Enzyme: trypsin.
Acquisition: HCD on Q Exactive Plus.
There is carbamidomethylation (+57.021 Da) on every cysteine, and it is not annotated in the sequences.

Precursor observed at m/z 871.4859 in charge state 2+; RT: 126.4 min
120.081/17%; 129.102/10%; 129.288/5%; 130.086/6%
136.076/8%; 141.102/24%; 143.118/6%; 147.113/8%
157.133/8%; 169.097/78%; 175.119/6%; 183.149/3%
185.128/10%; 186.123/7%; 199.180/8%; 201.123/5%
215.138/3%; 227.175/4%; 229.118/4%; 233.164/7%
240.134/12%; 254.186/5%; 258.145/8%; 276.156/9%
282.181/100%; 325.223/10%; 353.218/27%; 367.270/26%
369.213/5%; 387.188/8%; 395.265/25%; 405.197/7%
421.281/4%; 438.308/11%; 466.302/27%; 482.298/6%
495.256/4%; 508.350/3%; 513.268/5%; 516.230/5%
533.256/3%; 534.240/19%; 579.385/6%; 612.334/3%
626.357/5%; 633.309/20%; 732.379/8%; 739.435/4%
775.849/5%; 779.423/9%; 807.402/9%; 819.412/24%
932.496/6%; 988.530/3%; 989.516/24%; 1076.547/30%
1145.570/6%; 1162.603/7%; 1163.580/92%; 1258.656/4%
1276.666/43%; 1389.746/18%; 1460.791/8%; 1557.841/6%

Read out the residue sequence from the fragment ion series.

From precursor m/z 871.4859 and charge 2+, the neutral mass comes to 1740.957 Da.

y ladder as read from the C-terminus, with water plus a proton (19.018) as the base:
y1 147.113: +128.095 = K
y2 276.156: +129.043 = E
y3 405.197: +129.041 = perhaps E
y4 534.240: +129.043 = E
y5 633.309: +99.069 = V
y6 732.379: +99.070 = V
y7 819.412: +87.033 = S
y8 932.496: +113.084 = L/I
y9 989.516: +57.020 = G
y10 1076.547: +87.031 = S
y11 1163.580: +87.033 = S
y12 1276.666: +113.086 = L/I
y13 1389.746: +113.080 = L/I
y14 1460.791: +71.045 = A
y15 1557.841: +97.050 = P
Subtract the last y ion from the whole peptide (MH+): 184.12 = possibly A + L/I (order not shown)

For the b series, read from the N-terminus and start from a proton (1.007):
b2 185.128: +184.121 = possibly A + L/I (order not shown)
b3 282.181: +97.053 = P
b4 353.218: +71.037 = A
b5 466.302: +113.084 = L/I
b6 579.385: +113.083 = L/I

Partial sequence: <184.121>PALLSSGLSVVE<129.041>EK. Each L may be isoleucine.

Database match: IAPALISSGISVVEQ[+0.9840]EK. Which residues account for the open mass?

- IA: calculated 184.121, observed 184.121
- Q[+0.9840]: calculated 129.043, observed 129.041
Whole peptide: calculated 1740.951 Da, measured 1740.957.

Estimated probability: 99%
Peak annotations:
* 129.10 = y1-H2O+
* 130.09 = y1-NH3+
* 141.10 = internal AP-CO
* 147.11 = y1+
* 157.13 = a2+
* 169.10 = internal AP
* 185.13 = b2+
* 199.18 = internal LI-CO
* 201.12 = internal IS
* 227.18 = internal LI
* 229.12 = internal VE
* 240.13 = internal APA
* 254.19 = a3+
* 258.15 = y2-H2O+
* 276.16 = y2+
* 282.18 = b3+
* 325.22 = a4+
* 353.22 = b4+
* 387.19 = y3-H2O+
* 395.27 = internal PALI
* 405.20 = y3+
* 438.31 = a5+
* 466.30 = b5+
* 482.30 = internal PALIS
* 495.26 = y9++
* 516.23 = y4-H2O+
* 534.24 = y4+
* 579.39 = b6+
* 633.31 = y5+
* 732.38 = y6+
* 779.42 = y15++
* 819.41 = y7+
* 932.50 = y8+
* 989.52 = y9+
* 1076.55 = y10+
* 1145.57 = y11-H2O+
* 1163.58 = y11+
* 1258.66 = y12-H2O+
* 1276.67 = y12+
* 1389.75 = y13+
* 1460.79 = y14+
* 1557.84 = y15+